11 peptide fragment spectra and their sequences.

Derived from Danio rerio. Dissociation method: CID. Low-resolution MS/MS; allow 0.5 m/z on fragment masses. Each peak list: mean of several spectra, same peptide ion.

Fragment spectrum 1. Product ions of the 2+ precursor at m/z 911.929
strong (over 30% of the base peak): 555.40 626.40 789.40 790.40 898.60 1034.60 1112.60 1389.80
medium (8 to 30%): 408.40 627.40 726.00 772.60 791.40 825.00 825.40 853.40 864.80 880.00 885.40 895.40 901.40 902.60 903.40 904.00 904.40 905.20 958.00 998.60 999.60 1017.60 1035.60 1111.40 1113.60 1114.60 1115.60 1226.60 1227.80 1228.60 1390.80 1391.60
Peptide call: SSC(+57.02)VYNPLIYAFM(+15.99)NK (99%)
Ions assigned: 408.40 is y3 | 555.40 is y4 | 626.40 is y5 | 627.40 is y5 M+1 | 789.40 is y6 | 790.40 is y6 M+1 | 825.00 is y13²⁺ | 902.60 is y7 | 998.60 is y8-NH3 | 1017.60 is b9-NH3 | 1034.60 is b9 | 1035.60 is b9 M+1 | 1112.60 is y9 | 1113.60 is y9 M+1 | 1226.60 is y10 | 1389.80 is y11 | 1390.80 is y11 M+1

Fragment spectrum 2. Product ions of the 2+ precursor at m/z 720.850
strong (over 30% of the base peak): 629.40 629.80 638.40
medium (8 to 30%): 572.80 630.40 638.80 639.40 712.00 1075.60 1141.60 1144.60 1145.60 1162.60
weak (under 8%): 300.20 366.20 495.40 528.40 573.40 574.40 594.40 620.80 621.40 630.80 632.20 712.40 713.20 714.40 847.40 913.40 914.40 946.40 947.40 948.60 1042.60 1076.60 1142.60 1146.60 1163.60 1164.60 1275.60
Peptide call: TVVVEM(+15.99)GDVESLF (99%)
Ions assigned: 300.20 is b3 | 366.20 is y3 | 495.40 is y4 | 528.40 is b5 | 594.40 is y5 | 712.00 is precursor-H2O²⁺ | 847.40 is b8 | 913.40 is y8 | 946.40 is b9 | 1042.60 is y9 | 1075.60 is b10 | 1076.60 is b10 M+1 | 1141.60 is y10 | 1142.60 is y10 M+1 | 1144.60 is b11-H2O | 1145.60 is b11-H2O M+1 | 1162.60 is b11 | 1163.60 is b11 M+1 | 1275.60 is b12

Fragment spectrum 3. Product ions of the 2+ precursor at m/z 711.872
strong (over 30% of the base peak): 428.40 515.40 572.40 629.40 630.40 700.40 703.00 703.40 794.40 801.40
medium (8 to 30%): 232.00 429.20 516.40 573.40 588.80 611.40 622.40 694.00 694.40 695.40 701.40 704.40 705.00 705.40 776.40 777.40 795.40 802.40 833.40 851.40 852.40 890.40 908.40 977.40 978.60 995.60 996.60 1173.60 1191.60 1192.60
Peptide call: VFFDLTAGGSPVGR (99%)
Ions assigned: 232.00 is y2 | 428.40 is y4 | 429.20 is y4 M+1 | 515.40 is y5 | 516.40 is y5 M+1 | 572.40 is y6 | 573.40 is y6 M+1 | 588.80 is y12²⁺ | 611.40 is y7-H2O | 622.40 is b5 | 629.40 is y7 | 630.40 is y7 M+1 | 700.40 is y8 | 701.40 is y8 M+1 | 703.00 is precursor-H2O²⁺ | 776.40 is b7-H2O | 777.40 is b7-H2O M+1 | 794.40 is b7 | 795.40 is b7 M+1 | 801.40 is y9 | 802.40 is y9 M+1 | 833.40 is b8-H2O | 851.40 is b8 | 852.40 is b8 M+1 | 890.40 is b9-H2O | 908.40 is b9 | 977.40 is b10-H2O | 978.60 is b10-H2O M+1 | 995.60 is b10 | 996.60 is b10 M+1 | 1173.60 is b12-H2O | 1191.60 is b12 | 1192.60 is b12 M+1

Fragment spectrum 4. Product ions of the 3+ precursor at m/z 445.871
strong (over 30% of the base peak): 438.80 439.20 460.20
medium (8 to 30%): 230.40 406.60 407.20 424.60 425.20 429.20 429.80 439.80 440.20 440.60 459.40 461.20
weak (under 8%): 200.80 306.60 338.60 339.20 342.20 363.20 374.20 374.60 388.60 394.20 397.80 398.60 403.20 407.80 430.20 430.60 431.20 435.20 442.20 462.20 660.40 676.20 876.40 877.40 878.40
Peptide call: YHDIM(+15.99)AEPTSR (99%)
Ions assigned: 338.60 is b5²⁺ | 363.20 is y3 | 374.20 is b6²⁺ | 429.80 is b7-H2O²⁺ | 438.80 is b7²⁺ | 442.20 is y4-H2O | 460.20 is y4 | 461.20 is y4 M+1 | 660.40 is y6 | 676.20 is b5 | 876.40 is b7 | 877.40 is b7 M+1

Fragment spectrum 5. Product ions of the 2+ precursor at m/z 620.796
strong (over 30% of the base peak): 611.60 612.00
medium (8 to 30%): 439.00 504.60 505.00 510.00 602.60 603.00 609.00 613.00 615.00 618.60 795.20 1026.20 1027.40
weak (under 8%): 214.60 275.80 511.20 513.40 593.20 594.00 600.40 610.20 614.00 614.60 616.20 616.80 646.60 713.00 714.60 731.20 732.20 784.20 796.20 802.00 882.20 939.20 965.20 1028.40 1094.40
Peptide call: VDSGSWVAYEK (99%)
Ions assigned: 275.80 is y2 | 439.00 is y3 | 504.60 is y9-H2O²⁺ | 510.00 is y4 | 609.00 is y5 | 611.60 is precursor-H2O²⁺ | 713.00 is b7-H2O | 731.20 is b7 | 784.20 is b8-H2O | 795.20 is y6 | 796.20 is y6 M+1 | 802.00 is b8 | 882.20 is y7 | 939.20 is y8 | 965.20 is b9 | 1026.20 is y9 | 1094.40 is b10

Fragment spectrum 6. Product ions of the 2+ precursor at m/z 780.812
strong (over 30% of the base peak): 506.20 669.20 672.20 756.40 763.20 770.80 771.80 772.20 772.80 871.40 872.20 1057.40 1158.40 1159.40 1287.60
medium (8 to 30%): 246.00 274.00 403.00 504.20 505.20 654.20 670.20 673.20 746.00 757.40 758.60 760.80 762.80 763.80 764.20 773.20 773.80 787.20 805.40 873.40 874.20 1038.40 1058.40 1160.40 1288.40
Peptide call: SWETWDSYC(+57.02)NGR (99%)
Ions assigned: 246.00 is a2 | 274.00 is b2 | 403.00 is b3 | 504.20 is b4 | 506.20 is y4 | 669.20 is y5 | 670.20 is y5 M+1 | 672.20 is b5-H2O | 673.20 is b5-H2O M+1 | 756.40 is y6 | 757.40 is y6 M+1 | 771.80 is precursor-H2O²⁺ | 787.20 is b6-H2O | 805.40 is b6 | 871.40 is y7 | 1057.40 is y8 | 1058.40 is y8 M+1 | 1158.40 is y9 | 1159.40 is y9 M+1 | 1287.60 is y10 | 1288.40 is y10 M+1

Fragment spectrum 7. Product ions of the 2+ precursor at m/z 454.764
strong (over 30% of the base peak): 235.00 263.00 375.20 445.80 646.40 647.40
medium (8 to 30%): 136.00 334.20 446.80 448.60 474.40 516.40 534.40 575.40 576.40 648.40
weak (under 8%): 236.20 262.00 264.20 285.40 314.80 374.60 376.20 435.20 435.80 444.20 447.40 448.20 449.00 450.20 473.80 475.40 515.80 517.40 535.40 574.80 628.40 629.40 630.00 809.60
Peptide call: VYATVISR (99%)
Ions assigned: 136.00 is Y immonium | 235.00 is a2 | 263.00 is b2 | 334.20 is b3 | 375.20 is y3 | 376.20 is y3 M+1 | 435.20 is b4 | 445.80 is precursor-H2O²⁺ | 474.40 is y4 | 475.40 is y4 M+1 | 516.40 is b5-H2O | 517.40 is b5-H2O M+1 | 534.40 is b5 | 535.40 is b5 M+1 | 575.40 is y5 | 576.40 is y5 M+1 | 628.40 is y6-H2O | 646.40 is y6 | 809.60 is y7

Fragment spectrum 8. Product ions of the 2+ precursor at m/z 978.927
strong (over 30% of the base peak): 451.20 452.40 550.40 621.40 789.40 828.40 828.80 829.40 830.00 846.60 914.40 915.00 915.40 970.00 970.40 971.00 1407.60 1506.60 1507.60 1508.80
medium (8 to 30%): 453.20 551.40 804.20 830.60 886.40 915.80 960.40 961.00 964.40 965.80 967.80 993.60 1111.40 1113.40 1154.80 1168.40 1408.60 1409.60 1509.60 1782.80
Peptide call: (+42.01)-SGDPEM(+15.99)EC(+57.02)FGPAAVYLR (99%)
Ions assigned: 451.20 is y3 | 452.40 is y3 M+1 | 550.40 is y4 | 551.40 is y4 M+1 | 621.40 is y5 | 789.40 is y7 | 804.20 is b7 | 828.40 is y14²⁺ | 846.60 is y8 | 914.40 is y16²⁺ | 964.40 is b8 | 970.40 is precursor-H2O²⁺ | 993.60 is y9 | 1111.40 is b9 | 1168.40 is b10 | 1407.60 is b13 | 1408.60 is b13 M+1 | 1506.60 is b14 | 1507.60 is b14 M+1 | 1782.80 is b16

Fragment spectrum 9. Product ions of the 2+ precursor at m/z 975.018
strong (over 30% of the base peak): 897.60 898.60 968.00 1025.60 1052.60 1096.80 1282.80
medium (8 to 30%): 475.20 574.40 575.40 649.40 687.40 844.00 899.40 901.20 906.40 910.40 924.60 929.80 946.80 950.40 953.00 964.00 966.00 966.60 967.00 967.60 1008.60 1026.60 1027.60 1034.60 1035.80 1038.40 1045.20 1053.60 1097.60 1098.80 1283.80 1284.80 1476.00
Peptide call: VYIGSFWAQPLLVADNR (99%)
Ions assigned: 475.20 is y4 | 574.40 is y5 | 649.40 is b6-H2O | 687.40 is y6 | 844.00 is y15²⁺ | 897.60 is y8 | 898.60 is y8 M+1 | 924.60 is b8 | 966.00 is precursor-H2O²⁺ | 1008.60 is y9-NH3 | 1025.60 is y9 | 1026.60 is y9 M+1 | 1034.60 is b9-H2O | 1052.60 is b9 | 1053.60 is b9 M+1 | 1096.80 is y10 | 1282.80 is y11 | 1283.80 is y11 M+1

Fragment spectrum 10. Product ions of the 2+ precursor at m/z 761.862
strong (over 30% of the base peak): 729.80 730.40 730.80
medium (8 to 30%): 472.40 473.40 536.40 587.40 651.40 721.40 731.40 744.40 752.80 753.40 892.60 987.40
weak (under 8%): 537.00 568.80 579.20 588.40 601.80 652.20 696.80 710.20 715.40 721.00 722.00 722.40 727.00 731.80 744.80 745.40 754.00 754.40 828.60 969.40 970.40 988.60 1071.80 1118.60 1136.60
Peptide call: SGNENELKDM(+15.99)ITR (90%)
Ions assigned: 536.40 is y4 | 651.40 is y5 | 744.40 is b7 | 752.80 is precursor-H2O²⁺ | 892.60 is y7 | 987.40 is b9 | 1118.60 is y9-NH3

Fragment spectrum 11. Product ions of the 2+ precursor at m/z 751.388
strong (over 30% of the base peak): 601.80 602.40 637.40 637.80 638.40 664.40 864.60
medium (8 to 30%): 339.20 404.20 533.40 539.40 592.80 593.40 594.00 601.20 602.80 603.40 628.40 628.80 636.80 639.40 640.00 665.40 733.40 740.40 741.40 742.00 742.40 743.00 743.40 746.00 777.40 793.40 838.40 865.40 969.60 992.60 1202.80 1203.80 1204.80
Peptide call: VEAPLQSIMEQTR (99%)
Ions assigned: 404.20 is y3 | 533.40 is y4 | 601.80 is y10²⁺ | 637.40 is y11²⁺ | 664.40 is y5 | 665.40 is y5 M+1 | 742.40 is precursor-H2O²⁺ | 777.40 is y6 | 838.40 is b8 | 864.60 is y7 | 865.40 is y7 M+1 | 969.60 is b9 | 992.60 is y8 | 1202.80 is y10 | 1203.80 is y10 M+1